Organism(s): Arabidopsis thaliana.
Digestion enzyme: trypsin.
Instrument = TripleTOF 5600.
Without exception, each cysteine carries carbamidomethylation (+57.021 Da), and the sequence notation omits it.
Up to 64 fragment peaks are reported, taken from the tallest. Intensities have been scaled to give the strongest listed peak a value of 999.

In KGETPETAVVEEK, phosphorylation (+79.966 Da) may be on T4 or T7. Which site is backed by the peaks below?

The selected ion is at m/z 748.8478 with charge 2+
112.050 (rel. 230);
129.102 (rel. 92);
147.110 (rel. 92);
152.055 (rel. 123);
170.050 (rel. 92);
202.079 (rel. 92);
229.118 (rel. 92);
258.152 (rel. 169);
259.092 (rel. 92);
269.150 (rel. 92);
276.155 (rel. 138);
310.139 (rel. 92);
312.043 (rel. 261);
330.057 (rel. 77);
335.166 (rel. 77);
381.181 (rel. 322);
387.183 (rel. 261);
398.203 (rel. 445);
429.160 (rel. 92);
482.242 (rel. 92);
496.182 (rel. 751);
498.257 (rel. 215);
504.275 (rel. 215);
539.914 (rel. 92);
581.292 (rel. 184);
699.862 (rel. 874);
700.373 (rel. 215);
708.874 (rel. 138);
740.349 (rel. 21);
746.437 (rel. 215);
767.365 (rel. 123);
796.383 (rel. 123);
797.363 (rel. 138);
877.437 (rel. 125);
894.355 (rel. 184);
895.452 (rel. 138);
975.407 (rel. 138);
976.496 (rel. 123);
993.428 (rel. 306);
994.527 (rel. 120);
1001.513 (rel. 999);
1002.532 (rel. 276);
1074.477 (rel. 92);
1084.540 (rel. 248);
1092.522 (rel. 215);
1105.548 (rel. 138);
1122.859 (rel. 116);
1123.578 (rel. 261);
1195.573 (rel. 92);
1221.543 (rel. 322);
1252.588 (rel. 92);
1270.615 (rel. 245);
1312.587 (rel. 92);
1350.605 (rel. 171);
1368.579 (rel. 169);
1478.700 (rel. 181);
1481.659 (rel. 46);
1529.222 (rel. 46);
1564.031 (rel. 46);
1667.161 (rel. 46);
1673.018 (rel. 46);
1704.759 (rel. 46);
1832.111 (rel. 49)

ion(s): b4+ at 496.182 and y9+ at 1001.513 | fits: T4 | does not fit: T7. KGET(ph)PETAVVEEK, modified at T4.

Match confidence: 0.99
Explained peaks: 129.102 y1-H2O+, 147.110 y1+, 229.118 int(VE), 259.092 int(EE), 276.155 y2+, 387.183 y3-H2O+, 398.203 b4-H3PO4+, 496.182 b4+, 498.257 int(PETAV), 504.275 y4+, 699.862 precursor-H3PO4++, 796.383 b8-H3PO4+, 894.355 b8+, 895.452 b9-H3PO4+, 975.407 b9-H2O+, 993.428 b9+, 994.527 b10-H3PO4+, 1001.513 y9+, 1074.477 b10-H2O+, 1084.540 y10-H3PO4+, 1123.578 b11-H3PO4+, 1221.543 b11+, 1252.588 b12-H3PO4+, 1270.615 y12-H3PO4+, 1350.605 b12+, 1368.579 y12+